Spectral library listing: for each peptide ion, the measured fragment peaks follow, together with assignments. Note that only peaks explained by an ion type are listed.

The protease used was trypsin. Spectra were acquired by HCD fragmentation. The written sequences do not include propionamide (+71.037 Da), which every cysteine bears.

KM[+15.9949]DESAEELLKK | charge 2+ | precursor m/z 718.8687
102.0548[27] immonium E;
129.1021[999] y(1)-H2O;
130.0861[103] y(1)-NH3;
147.1126[198] y(1);
212.1391[98] b(2)-CH4SO;
257.1960[59] y(2)-H2O;
258.1824[27] y(2)-NH3;
275.2074[226] y(2);
276.1381[62] b(2);
388.2921[59] y(3);
391.1640[65] b(3);
501.3740[55] y(4);
630.4191[30] y(5);
686.8664[109] precursor-CH4SO++;
807.3058[39] b(7);
917.5350[67] y(8);
936.3564[117] b(8);
1032.4135[31] b(9)-NH3;
1046.5636[72] y(9);
1049.4402[110] b(9);
1098.5292[97] b(10)-CH4SO;
1161.5955[226] y(10);
1162.5498[208] b(10);
1244.6287[94] y(11)-CH4SO;
1308.6207[74] y(11)
Confidence in the match: almost certain